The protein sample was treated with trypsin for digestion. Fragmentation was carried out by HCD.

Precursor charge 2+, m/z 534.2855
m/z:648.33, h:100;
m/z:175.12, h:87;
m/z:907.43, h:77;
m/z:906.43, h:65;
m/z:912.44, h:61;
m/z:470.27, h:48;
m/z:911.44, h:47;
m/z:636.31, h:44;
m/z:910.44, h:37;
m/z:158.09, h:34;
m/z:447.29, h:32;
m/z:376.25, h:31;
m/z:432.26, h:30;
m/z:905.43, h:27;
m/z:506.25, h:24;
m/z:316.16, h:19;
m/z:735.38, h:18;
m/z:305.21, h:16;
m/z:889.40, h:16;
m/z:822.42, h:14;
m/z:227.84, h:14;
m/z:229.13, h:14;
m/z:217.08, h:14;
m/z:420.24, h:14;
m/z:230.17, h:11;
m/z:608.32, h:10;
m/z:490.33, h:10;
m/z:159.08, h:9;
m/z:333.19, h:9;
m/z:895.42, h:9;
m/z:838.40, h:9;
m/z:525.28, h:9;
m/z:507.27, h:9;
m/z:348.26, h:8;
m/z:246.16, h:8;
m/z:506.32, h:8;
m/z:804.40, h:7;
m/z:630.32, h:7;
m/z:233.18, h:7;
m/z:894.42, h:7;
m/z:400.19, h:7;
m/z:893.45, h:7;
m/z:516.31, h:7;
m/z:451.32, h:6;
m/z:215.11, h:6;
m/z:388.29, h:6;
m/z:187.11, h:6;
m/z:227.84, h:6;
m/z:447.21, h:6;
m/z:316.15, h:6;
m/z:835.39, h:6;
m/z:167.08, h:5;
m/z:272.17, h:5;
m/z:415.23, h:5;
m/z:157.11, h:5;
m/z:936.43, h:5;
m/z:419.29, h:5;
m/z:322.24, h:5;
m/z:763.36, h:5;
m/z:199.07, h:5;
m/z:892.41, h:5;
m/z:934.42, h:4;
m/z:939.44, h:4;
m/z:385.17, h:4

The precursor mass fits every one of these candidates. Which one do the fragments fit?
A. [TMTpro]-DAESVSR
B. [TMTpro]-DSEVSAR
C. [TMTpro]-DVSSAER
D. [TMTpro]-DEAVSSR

The answer is B. Matched b and y ion counts: 4 for A, 11 for B, 4 for C and 4 for D.

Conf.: 99%
Ion assignments: 157.11 = y1-18, 158.09 = y1-17, 175.12 = y1, 229.13 = y2-17, 246.16 = y2, 305.21 = tag ion, 316.15 = internal SEV, 316.16 = y3-17, 333.19 = y3, 415.23 = y4-17, 420.24 = b1, 432.26 = y4, 507.27 = b2, 525.28 = parent-18^2, 608.32 = a3, 630.32 = y6-18, 636.31 = b3, 648.33 = y6, 735.38 = b4, 804.40 = b5-18, 822.42 = b5, 893.45 = b6